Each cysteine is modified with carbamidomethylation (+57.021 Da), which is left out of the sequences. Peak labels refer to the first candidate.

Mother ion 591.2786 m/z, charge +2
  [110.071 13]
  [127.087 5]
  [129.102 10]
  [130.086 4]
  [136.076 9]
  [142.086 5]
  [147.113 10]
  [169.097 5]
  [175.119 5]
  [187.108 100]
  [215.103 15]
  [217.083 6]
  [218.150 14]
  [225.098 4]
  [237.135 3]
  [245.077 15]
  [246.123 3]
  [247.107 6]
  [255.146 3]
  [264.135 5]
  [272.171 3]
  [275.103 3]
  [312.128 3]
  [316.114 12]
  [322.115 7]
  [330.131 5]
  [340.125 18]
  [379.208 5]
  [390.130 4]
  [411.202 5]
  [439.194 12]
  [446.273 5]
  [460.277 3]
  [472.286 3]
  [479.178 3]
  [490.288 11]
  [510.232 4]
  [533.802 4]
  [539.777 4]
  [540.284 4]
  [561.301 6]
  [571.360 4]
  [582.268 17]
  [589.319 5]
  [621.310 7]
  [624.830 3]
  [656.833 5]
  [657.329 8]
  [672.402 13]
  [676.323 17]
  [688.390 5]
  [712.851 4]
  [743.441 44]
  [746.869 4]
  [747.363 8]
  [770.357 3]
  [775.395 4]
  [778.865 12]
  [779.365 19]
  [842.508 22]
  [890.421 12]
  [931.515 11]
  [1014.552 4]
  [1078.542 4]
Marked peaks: 175.119 y1, 446.273 y4, 561.301 y5, 676.323 y6, 775.395 y7, 890.421 y8, 275.103 b2-NH3, 390.130 b3-NH3, 264.135 a2, 582.268 p-H2O²⁺, 136.076 immonium Y
Ranking:
#1 QYDVDDALSR (0.90)
Theoretical neutral mass: 1180.5360 Da
Explained intensity: 14%
Probably mixed in: DVDEAYM[Oxidation]NKVELEAK, charge 3, m/z 590.61; its peaks: 147.113 y1, 215.103 b2, 218.150 y2, 330.131 b3, 460.277 y4, 589.319 y5, 688.390 y6

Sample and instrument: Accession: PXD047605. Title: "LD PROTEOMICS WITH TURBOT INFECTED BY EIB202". Material from Scophthalmus maximus was analysed. Sample conditions: material: liver lipid droplets; time: 48 hours post-injection; treatment: PBS injection (control). The protease used was trypsin. Tandem mass spectra were obtained on Q Exactive HF by means of HCD fragmentation.